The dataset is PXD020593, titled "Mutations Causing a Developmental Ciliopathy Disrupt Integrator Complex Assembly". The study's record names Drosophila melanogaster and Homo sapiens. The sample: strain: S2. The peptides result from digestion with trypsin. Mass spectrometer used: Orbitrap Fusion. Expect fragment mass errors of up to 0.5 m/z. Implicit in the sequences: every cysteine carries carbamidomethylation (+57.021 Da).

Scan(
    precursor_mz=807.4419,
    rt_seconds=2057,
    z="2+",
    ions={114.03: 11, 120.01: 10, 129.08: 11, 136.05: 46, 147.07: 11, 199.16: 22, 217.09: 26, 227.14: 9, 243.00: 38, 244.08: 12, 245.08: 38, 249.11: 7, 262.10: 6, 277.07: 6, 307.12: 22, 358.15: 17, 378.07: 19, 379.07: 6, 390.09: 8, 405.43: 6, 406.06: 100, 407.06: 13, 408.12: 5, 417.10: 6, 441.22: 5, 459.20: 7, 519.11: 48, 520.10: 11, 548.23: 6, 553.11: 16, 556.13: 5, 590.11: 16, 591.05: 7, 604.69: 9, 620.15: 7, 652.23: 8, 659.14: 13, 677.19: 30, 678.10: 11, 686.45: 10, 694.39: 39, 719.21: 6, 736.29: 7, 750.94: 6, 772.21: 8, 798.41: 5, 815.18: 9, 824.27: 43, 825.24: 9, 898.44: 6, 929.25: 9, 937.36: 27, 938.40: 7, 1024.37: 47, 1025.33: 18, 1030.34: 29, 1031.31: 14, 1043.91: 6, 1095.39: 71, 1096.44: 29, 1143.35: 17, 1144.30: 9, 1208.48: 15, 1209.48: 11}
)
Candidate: LLPFITNYVFVCK
ID confidence: 99%
Other possibilities: none close
Precursor mass error: +0.3 ppm | Backbone bonds with an ion: 11 of 12 | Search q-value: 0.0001 | Organism: Drosophila melanogaster | Measured neutral mass: 1612.869 Da | Residues the ladder does not order: P3-F4
Matched peaks: 147.07 = y1, 307.12 = y2, 406.06 = y3, 553.11 = y4, 652.23 = y5, 815.18 = y6, 929.25 = y7, 1030.34 = y8, 1143.35 = y9, 694.39 = y11++, 750.94 = y12++, 227.14 = b2, 1208.48 = b10, 199.16 = a2, 556.13 = a5, 120.01 = immonium F, 136.05 = immonium Y, 407.06 = y3 isotope, 1031.31 = y8 isotope, 1144.30 = y9 isotope, 1209.48 = b10 isotope